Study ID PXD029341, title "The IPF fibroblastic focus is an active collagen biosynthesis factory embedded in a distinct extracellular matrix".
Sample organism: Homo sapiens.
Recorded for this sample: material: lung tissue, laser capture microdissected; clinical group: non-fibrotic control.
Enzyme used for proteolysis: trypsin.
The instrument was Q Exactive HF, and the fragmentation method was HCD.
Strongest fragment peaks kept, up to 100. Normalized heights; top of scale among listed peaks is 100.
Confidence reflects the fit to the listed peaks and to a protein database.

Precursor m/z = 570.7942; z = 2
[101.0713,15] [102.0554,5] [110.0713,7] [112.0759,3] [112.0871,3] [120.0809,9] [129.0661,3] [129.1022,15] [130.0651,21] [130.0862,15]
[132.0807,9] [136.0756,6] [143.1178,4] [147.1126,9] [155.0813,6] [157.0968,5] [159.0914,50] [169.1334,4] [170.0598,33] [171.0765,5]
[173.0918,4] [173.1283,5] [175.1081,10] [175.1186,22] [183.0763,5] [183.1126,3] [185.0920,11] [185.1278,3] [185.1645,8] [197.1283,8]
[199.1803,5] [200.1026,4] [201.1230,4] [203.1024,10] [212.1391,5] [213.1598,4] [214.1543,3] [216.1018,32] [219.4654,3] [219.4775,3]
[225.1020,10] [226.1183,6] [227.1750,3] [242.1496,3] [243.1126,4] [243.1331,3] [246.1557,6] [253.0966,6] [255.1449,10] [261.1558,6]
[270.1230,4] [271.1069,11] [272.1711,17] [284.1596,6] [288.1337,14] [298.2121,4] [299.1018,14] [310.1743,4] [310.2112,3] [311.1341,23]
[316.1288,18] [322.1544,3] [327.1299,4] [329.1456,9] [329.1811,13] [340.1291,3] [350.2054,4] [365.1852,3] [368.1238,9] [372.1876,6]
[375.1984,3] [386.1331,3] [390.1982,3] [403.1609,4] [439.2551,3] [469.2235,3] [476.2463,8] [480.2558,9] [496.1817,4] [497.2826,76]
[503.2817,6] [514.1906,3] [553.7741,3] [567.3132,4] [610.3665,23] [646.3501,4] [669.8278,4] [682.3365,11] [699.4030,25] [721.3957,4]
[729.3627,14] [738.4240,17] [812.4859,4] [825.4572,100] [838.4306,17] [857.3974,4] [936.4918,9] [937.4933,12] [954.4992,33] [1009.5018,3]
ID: WESQLPQPR
Probability correct: 0.99
Modifications: none | Formula: C51H77N15O15 | Precursor mass error: +1.3 ppm | Bonds covered: 7 of 8 | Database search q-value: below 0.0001 | Species: Homo sapiens | Observed mass: 1139.574 Da
Peak annotations:
* 175.12 = y1
* 272.17 = y2
* 497.28 = y4
* 610.37 = y5
* 738.42 = y6
* 825.46 = y7
* 954.50 = y8
* 316.13 = b2
* 403.16 = b3
* 255.14 = y2-17
* 480.26 = y4-17
* 721.40 = y6-17
* 936.49 = y8-18
* 514.19 = b4-17
* 288.13 = a2
* 329.18 = internal SQL
* 101.07 = Q immonium
* 102.06 = E immonium
* 112.09 = R-17 immonium
* 159.09 = W immonium